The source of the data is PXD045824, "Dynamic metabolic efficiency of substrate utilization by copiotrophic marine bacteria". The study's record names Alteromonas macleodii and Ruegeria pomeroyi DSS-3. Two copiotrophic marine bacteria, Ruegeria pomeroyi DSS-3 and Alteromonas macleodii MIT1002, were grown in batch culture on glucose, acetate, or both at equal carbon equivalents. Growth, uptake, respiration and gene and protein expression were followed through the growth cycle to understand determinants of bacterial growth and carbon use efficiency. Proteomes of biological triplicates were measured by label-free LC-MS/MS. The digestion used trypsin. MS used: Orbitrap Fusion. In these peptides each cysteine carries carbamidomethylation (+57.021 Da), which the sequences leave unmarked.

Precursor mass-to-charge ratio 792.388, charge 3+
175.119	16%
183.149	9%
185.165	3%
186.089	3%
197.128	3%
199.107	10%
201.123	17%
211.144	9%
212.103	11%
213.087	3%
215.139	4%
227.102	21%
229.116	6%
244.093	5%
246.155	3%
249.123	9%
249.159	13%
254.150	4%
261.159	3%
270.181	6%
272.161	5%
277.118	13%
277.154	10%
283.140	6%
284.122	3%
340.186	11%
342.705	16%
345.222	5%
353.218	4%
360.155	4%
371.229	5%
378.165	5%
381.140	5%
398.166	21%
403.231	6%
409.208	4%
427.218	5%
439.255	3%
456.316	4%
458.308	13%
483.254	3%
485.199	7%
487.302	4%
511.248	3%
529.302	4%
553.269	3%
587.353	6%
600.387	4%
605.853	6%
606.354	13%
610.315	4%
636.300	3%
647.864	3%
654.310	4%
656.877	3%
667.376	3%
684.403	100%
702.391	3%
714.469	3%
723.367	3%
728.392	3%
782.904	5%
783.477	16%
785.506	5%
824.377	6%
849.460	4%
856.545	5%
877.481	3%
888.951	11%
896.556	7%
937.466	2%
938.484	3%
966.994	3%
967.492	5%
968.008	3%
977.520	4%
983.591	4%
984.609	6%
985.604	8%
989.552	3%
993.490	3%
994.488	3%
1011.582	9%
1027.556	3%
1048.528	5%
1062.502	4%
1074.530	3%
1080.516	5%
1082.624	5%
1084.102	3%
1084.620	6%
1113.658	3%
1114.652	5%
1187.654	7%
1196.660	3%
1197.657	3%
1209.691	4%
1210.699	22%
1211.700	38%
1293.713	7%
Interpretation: DLDQENETDKPLQFWIRDL (prob. 90%)
Elemental formula: C105H159N27O36; Calculated monoisotopic mass: 2374.1441 Da; Cleavages seen: 6 of 18; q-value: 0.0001; Protein: N-acetyltransferase domain-containing protein (SPOA0075, Q5LLF2); Protein positions: 179-197; Organism: Ruegeria pomeroyi; Measured neutral mass: 2374.142 Da; Order taken from the database: D1-L2, D3-K10, P11-L12, W15-I16, R17-L19
Fragment annotation: 403.231 y(3), 702.391 y(5), 849.460 y(6), 977.520 y(7), 1187.654 y(9), 229.116 b(2), 201.123 a(2)
Probable co-eluting peptide: YLFETPELSPNADLVPELVAR, charge 3, m/z 791.75; its peaks: 175.119 y(1), 246.155 y(2), 277.154 b(2), 345.222 y(3), 458.308 y(4), 587.353 y(5), 654.310 b(5), 684.403 y(6), 896.556 y(8), 993.490 b(8), 1011.582 y(9), 1080.516 b(9), 1082.624 y(10), 1196.660 y(11), 1293.713 y(12)